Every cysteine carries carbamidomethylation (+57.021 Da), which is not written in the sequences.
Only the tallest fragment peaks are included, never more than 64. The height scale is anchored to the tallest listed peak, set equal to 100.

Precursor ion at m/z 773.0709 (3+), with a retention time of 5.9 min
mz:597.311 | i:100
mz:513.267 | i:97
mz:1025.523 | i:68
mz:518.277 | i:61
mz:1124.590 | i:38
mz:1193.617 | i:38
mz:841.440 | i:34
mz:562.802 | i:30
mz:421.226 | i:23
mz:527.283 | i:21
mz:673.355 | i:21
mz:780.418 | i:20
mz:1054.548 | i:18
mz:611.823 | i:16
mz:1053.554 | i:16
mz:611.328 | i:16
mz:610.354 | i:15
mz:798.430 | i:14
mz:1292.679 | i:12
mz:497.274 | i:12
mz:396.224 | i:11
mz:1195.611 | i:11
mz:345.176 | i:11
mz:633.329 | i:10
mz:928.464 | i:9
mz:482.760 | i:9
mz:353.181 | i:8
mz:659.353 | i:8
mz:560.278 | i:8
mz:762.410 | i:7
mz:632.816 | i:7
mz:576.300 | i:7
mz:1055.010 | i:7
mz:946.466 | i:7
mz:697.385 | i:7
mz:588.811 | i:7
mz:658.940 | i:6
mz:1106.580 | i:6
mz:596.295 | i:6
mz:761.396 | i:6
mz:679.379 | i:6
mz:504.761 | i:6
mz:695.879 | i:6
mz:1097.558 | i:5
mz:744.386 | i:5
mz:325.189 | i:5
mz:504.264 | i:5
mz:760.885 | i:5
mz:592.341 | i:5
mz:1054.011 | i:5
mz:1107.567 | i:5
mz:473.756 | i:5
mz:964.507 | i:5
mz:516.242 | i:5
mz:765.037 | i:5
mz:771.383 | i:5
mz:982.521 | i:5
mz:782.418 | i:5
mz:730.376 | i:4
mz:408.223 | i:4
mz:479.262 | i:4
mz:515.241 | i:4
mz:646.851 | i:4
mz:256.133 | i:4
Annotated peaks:
576.30 y5
673.36 y6
744.39 y7
841.44 y8
421.23 y8^2
928.46 y9
1025.52 y10
513.27 y10^2
1193.62 y12
597.31 y12^2
396.22 b4
497.27 b5
610.35 b6
697.39 b7
798.43 b8
982.52 b10
1053.55 b11
1124.59 b12
1292.68 b14
504.26 y10-H2O^2
504.76 y10-NH3^2
659.35 y14-H2O^2
479.26 b5-H2O
592.34 b6-H2O
679.38 b7-H2O
780.42 b8-H2O
964.51 b10-H2O
1106.58 b12-H2O
1107.57 b12-NH3
325.19 internal PQV
353.18 internal PAPS
1054.55 b11+i
ID: APQVTLSTPSAAPAPSPAPAQETK
P(correct): 0.98
Mods: none | Monoisotopic mass: 2316.1961 Da | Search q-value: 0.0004 | Observed mass: 2316.191 Da | Cleavage: one end was not made by the enzyme

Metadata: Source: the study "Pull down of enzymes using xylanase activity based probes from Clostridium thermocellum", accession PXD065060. organism=Acetivibrio thermocellus DSM 2360. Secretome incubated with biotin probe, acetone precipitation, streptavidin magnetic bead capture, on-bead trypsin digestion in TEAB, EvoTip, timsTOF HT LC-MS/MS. Sample conditions: strain: DSM 2360; material: secretome; medium: MTC medium with cellobiose. Enzymatic digestion was performed using trypsin. Acquisition was done on timsTOF HT.